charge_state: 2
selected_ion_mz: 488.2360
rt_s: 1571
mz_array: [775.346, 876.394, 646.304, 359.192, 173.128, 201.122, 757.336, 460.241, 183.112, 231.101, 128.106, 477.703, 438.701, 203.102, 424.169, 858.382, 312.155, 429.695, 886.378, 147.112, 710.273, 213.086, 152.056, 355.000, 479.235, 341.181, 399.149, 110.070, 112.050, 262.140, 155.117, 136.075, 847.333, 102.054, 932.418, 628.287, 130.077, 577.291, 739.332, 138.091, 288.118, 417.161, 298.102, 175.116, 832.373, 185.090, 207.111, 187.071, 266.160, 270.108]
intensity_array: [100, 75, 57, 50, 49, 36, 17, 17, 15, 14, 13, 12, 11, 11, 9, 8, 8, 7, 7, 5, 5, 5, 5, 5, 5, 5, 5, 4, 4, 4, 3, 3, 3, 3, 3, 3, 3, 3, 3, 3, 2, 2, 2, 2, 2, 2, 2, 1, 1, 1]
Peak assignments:
mz,ion
147.11,y1 +K
262.14,y2 +D
359.19,y3 +P
460.24,y4 +T
646.30,y6 +GE
775.35,y7 +E
876.39,y8 +T
438.70,y8^2+
201.12,b2 +VT
341.18,y3-H2O
628.29,y6-H2O
757.34,y7-H2O
858.38,y8-H2O
429.70,y8-H2O^2+
183.11,b2-H2O
312.16,b3-H2O
173.13,a2
185.09,int(PD-CO)
187.07,int(EG)
213.09,int(PD)
270.11,int(TEG-H2O)
288.12,int(TEG)
417.16,int(TEGE)
102.05,immonium E
Possible identities:
- VTEGETPDK - secure
Calculated mass: 974.4557 Da | Precursor error: +1.8 ppm | Intensity explained: 78% | Bond coverage: 7 of 8 | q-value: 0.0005 | Source protein: Transthyretin-like family protein (HPBE_LOCUS12857, A0A183FWM6) | Species: Heligmosomoides polygyrus | Neutral mass: 974.457 Da | Termini: one end was not made by the enzyme | Order taken from the database: G4-E5

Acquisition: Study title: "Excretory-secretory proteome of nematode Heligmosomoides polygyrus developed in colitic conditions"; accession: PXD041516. The sample derives from Heligmosomoides polygyrus bakeri. The sample: material: excretory-secretory products; time: L4 stage (6 days post infection). Proteins were cut into peptides with trypsin. Acquisition instrument: LTQ Orbitrap Elite.